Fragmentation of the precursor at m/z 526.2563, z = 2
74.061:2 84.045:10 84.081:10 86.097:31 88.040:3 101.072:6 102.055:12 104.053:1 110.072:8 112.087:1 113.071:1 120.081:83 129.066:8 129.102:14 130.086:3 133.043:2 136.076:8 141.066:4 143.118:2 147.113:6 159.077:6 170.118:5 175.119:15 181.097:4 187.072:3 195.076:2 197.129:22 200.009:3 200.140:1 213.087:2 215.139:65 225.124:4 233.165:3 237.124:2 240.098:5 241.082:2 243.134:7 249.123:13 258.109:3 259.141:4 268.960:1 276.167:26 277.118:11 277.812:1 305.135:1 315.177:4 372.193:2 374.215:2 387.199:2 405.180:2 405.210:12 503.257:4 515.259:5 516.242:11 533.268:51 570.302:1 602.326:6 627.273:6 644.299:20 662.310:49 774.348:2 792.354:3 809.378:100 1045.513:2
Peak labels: 175.119 [y1], 276.167 [y2], 405.210 [y3], 533.268 [y4], 662.310 [y5], 809.378 [y6], 243.134 [b2], 259.141 [y2-NH3], 387.199 [y3-H2O], 515.259 [y4-H2O], 516.242 [y4-NH3], 644.299 [y5-H2O], 792.354 [y6-NH3], 225.124 [b2-H2O], 372.193 [b3-H2O], 102.055 [a1], 215.139 [a2], 240.098 [internal EQ-H2O], 249.123 [internal FE-CO], 258.109 [internal EQ], 277.118 [internal FE], 405.180 [internal FEQ], 74.061 [immonium T], 84.045 [immonium E-H2O], 86.097 [immonium L/I], 101.072 [immonium Q], 112.087 [immonium R-NH3], 120.081 [immonium F]
Interpretation: EIFEQETR (0.99)
PTMs: none | Molecular formula: C45H70N12O17 | Calculated mass: 1050.4982 Da | Intensity explained: 78% | Cleavages seen: 6 of 7 | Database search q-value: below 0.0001 | Precursor neutral mass: 1050.498 Da | Order taken from the database: E1-I2

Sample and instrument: Experimental condition: organism: Treponema phagedenis; material: cell pellet. The protease here was trypsin. Data acquired on Q Exactive.